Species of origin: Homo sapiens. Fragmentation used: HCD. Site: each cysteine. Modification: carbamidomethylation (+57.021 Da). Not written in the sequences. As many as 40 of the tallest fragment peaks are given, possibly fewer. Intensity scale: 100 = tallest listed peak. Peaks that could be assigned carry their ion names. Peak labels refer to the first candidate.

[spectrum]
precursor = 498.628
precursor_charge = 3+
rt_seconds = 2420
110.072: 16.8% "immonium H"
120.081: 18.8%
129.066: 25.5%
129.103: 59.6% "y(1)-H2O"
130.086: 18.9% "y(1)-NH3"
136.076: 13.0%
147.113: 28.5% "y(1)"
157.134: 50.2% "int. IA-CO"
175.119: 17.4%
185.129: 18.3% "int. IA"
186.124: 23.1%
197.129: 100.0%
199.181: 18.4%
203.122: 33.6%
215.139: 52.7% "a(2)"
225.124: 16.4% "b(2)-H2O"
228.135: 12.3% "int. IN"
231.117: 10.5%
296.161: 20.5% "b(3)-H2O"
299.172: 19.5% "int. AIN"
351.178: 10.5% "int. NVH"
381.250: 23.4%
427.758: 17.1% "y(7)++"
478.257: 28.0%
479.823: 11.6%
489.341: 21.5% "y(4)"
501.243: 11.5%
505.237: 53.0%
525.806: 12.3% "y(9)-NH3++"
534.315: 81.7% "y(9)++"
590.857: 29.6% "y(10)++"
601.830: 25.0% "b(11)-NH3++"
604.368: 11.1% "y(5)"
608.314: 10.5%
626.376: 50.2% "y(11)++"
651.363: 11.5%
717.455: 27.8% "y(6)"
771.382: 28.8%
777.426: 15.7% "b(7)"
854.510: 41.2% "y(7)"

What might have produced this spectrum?
1. EIAINVHLDTLKK (0.99)

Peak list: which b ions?
b7.

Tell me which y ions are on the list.
y1, y4, y5, y6, y7, y9, y10 and y11.